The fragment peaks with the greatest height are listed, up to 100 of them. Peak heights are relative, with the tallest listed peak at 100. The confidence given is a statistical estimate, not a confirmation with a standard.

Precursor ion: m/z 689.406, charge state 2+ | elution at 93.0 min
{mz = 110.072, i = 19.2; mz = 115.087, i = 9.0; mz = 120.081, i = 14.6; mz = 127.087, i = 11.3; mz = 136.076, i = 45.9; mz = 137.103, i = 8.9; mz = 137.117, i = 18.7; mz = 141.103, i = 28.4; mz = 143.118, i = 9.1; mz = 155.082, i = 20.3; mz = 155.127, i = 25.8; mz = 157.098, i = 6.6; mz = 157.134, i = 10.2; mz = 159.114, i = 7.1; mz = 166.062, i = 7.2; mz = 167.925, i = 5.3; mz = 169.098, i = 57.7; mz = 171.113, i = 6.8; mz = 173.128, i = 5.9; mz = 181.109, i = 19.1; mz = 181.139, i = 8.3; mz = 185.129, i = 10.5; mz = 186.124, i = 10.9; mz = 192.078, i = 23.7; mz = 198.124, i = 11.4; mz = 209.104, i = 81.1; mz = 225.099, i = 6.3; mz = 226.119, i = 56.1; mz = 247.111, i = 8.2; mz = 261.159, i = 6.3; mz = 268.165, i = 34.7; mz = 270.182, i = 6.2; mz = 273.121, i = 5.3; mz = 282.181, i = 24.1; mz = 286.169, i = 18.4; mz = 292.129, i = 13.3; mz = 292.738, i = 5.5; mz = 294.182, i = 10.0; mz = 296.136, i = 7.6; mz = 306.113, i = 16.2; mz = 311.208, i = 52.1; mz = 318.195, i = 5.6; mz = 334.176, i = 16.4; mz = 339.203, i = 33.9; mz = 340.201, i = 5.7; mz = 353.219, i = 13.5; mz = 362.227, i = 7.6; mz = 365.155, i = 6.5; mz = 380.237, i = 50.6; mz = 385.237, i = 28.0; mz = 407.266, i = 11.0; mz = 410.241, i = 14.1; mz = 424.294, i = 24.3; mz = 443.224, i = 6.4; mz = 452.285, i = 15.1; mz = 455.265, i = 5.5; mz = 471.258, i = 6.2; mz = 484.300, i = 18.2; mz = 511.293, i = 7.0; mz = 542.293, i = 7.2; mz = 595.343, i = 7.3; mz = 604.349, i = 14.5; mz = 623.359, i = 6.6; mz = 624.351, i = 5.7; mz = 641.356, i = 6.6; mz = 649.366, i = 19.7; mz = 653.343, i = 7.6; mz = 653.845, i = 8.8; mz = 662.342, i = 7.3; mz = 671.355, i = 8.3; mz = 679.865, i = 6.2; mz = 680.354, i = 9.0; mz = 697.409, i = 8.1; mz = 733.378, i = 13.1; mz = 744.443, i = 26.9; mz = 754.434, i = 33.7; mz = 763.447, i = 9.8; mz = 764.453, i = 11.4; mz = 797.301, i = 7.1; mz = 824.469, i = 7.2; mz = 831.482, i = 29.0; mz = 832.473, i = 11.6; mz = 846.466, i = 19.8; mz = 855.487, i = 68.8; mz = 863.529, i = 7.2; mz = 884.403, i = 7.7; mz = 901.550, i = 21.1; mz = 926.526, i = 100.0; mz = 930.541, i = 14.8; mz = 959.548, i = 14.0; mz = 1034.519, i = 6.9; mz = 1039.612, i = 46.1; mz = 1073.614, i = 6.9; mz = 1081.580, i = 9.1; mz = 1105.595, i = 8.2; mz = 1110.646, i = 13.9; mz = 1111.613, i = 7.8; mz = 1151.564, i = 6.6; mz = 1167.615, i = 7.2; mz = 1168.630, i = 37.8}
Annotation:
mz,ion
155.127,y1 +K[Label:13C(6)15N(2)]
286.169,y2 +M
385.237,y3 +V
484.300,y4 +V
697.409,y6 +NV
754.434,y7 +G
855.487,y8 +T
926.526,y9 +A
1039.612,y10 +L
1110.646,y11 +A
604.349,y12²⁺ +P
171.113,b2 +LG
268.165,b3 +P
339.203,b4 +A
452.285,b5 +L
137.117,y1-H2O
595.343,y12-H2O²⁺
624.351,y13-NH3²⁺
143.118,a2
311.208,a4
424.294,a5
226.119,int GPA
273.121,int TGN
282.181,int PAL
353.219,int PALA
Best candidate: LGPALATGNVVVMK[Label:13C(6)15N(2)] [99%]
Modified residues: a heavy SILAC label on K14 | Elemental formula: C55[13C]6H108N14[15N]2O17S | Calculated mass: 1376.7941 Da | Cleavages seen: 11 of 13 | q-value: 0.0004 | Precursor neutral mass: 1376.797 Da | Stretches of unproven order: L1-G2, N9-V10

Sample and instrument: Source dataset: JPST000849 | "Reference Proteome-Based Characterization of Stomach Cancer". Sample source (organism): Homo sapiens. Sample conditions: strain: MKN-45; material: cells; health: stomach cancer; fraction: fraction 7. Proteins were digested with trypsin. Acquisition details: instrument Q Exactive, fragmentation HCD.